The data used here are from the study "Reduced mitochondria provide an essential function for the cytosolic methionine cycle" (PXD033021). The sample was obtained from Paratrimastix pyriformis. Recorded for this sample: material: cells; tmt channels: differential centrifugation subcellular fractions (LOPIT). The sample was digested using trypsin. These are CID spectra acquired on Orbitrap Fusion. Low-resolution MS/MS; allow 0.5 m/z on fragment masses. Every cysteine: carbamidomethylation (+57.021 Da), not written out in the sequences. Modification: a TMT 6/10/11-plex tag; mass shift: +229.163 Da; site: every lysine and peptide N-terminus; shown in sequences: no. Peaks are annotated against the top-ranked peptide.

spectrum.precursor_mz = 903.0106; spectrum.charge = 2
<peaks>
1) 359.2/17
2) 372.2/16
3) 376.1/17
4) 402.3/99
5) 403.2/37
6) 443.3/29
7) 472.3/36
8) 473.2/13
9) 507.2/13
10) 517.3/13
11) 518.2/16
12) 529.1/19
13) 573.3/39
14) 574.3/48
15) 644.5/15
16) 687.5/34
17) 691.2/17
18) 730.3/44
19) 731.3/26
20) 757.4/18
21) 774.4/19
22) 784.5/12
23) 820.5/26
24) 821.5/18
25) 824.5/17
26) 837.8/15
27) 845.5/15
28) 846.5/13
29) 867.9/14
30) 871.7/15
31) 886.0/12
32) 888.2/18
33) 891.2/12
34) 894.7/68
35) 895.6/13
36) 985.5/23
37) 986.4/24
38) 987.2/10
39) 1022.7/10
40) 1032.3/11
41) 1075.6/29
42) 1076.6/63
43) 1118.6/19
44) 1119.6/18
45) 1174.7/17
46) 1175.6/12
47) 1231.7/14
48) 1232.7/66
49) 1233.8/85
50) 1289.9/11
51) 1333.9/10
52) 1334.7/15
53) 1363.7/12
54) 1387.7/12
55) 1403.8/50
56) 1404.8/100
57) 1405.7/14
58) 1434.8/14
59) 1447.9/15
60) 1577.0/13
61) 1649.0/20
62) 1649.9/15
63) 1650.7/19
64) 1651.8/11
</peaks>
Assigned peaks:
- 507.2: y2
- 820.5: y5
- 1232.7: y9
- 359.2: b1
- 472.3: b2
- 573.3: b3
- 985.5: b7
- 1118.6: y8-NH3
- 473.2: b2 M+1
- 821.5: y5 M+1
Top hit: ELTPLSDEALMK [99%]
Modified residues: only the fixed ones
Chemical formula: C74[13C]8H139N15[15N]2O25S
Theoretical neutral mass: 1804.0058 Da
Backbone bonds with an ion: 5 of 11
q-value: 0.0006
From protein: Uncharacterized protein (PAPYR_6916, A0ABQ8ULB2)
Taxon: Paratrimastix pyriformis